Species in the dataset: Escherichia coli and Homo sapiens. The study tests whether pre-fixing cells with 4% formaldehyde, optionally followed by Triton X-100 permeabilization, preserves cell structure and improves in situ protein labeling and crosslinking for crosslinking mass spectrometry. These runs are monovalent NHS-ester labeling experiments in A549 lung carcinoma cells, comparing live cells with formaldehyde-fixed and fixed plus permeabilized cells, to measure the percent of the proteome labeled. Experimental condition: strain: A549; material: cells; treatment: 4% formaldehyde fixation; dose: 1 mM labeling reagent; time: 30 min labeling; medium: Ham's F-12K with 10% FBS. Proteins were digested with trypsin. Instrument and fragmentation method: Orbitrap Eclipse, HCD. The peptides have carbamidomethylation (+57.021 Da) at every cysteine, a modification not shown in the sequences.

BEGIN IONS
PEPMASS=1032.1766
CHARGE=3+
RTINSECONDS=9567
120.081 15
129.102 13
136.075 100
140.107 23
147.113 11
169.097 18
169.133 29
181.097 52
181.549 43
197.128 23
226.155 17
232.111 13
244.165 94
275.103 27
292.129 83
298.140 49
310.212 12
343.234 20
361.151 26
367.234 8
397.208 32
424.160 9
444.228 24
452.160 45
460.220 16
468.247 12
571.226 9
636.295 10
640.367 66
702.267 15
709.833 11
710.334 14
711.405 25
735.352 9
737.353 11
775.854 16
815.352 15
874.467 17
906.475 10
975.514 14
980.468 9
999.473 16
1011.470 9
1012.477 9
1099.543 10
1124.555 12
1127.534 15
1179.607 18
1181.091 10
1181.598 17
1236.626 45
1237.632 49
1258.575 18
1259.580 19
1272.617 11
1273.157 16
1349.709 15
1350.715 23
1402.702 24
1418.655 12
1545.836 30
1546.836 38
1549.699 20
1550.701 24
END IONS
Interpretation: YQCVK[+56.0262]LNDGHFMPVLGFGTYAPAEVPK
Match probability: 0.90
Mods: propionylation on K5; Elemental formula: C143H212N34O39S2; Bonds covered: 16 of 26; Neutral mass: 3093.508 Da; Stretches of unproven order: Y1-Q2, V4-K5, L6-H10, P13-V14, F17-G18, P22-E24
Fragment ions: Y immonium = 136.075; y2 = 244.165; b2 = 292.129; y6 = 640.367; int. PAE = 298.140; y12 isotope = 1237.632; y12 = 1236.626; b3 = 452.160; y15 isotope = 1546.836; int. PAEV = 397.208; y15 = 1545.836; int. PV-CO = 169.133; b2-NH3 = 275.103; y7 = 711.405; b12 isotope = 1550.701; int. CVK[+56.0262] = 444.228; int. PV = 197.128; y13 isotope = 1350.715; b12 = 1549.699; y3 = 343.234; y11 = 1179.607; int. AP = 169.097; y8 = 874.467; y2-H2O = 226.155; y13 = 1349.709; F immonium = 120.081; y9 = 975.514; b11++ isotope = 710.334; y1-H2O = 129.102; b11 = 1418.655; int. PVL = 310.212; b11++ = 709.833; y1 = 147.113; b10++ = 636.295; int. NDGH = 424.160; b5 = 735.352; int. PVLG = 367.234